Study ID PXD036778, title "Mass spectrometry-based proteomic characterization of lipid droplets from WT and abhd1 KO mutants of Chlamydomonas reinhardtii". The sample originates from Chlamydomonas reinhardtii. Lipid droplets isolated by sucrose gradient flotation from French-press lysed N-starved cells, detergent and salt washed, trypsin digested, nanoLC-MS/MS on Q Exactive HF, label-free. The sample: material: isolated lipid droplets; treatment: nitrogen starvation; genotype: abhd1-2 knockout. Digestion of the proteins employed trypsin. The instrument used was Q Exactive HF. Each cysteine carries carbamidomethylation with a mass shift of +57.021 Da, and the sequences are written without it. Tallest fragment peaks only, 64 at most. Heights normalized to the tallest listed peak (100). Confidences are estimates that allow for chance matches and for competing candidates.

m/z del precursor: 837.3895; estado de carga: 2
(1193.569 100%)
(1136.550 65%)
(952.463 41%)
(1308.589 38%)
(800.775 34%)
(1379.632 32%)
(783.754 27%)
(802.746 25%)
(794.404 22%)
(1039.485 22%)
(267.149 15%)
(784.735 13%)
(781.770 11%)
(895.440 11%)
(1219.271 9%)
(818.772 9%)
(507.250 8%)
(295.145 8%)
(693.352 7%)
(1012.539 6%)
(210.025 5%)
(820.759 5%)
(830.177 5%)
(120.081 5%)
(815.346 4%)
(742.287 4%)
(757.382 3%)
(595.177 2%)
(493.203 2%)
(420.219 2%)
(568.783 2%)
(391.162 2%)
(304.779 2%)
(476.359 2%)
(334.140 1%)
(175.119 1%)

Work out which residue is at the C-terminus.
R (arginine).

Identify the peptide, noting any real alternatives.
FFADGPSGTTSVSSASR
Confidence: very strong
Other candidates: -

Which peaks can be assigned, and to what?
1193.569 is y13, 1136.550 is y12, 952.463 is y10, 1308.589 is y14, 1379.632 is y15, 794.404 is y8, 1039.485 is y11, 267.149 is a2, 895.440 is y9, 507.250 is y5, 295.145 is b2, 693.352 is y7, 120.081 is imm F, 420.219 is y4, 568.783 is y12 2+, 391.162 is internal FADG, 334.140 is internal FAD, 175.119 is y1

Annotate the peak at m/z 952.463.
Identity of m/z 952.463: y10 - the last 10 residues (GTTSVSSASR), charge 1+.